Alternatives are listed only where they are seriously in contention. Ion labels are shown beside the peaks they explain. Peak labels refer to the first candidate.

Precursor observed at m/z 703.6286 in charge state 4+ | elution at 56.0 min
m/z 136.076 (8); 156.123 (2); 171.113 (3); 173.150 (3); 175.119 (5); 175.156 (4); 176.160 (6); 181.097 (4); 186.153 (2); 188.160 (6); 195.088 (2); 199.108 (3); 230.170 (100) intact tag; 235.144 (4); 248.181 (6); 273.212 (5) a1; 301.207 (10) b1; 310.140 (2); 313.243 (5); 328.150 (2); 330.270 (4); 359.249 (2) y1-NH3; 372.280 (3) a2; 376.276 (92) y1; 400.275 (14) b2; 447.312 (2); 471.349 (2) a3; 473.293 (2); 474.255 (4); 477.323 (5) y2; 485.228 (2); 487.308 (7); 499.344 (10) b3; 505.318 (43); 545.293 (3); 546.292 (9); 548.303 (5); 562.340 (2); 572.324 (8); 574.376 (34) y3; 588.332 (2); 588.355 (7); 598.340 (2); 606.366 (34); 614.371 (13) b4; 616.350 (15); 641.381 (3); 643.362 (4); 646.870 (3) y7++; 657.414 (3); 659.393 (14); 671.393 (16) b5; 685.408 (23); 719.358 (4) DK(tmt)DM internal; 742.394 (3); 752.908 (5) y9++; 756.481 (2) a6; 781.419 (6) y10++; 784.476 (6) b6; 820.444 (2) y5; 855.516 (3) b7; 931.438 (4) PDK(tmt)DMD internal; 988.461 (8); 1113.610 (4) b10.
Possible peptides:
1. (tmt)-AVVN(deam)GLASGNHGPDK(tmt)DMDPTK(tmt) | 99%
Modifications: a TMT 6/10/11-plex tag on the N-terminus, deamidation on N4, a TMT 6/10/11-plex tag on K15 and a TMT 6/10/11-plex tag on K21 | Molecular formula: C112[13C]12H202N29[15N]3O39S | Monoisotopic mass: 2810.4841 Da | Explained intensity: 56% | Bond coverage: 15 of 20 | Source protein: Sorbin and SH3 domain-containing protein 1 (Sorbs1, Q62417) | Position in protein: 12-32 | Taxon: Mus musculus | Precursor neutral mass: 2810.485 Da | Stretches of unproven order: S8-N10, P13-D14, K15-D16, M17-D18

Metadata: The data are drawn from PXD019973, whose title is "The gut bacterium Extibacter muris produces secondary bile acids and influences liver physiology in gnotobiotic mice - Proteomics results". Source species: Mus musculus. Sample details: material: liver. Proteolytic enzyme: trypsin. Data acquired on Q Exactive HF.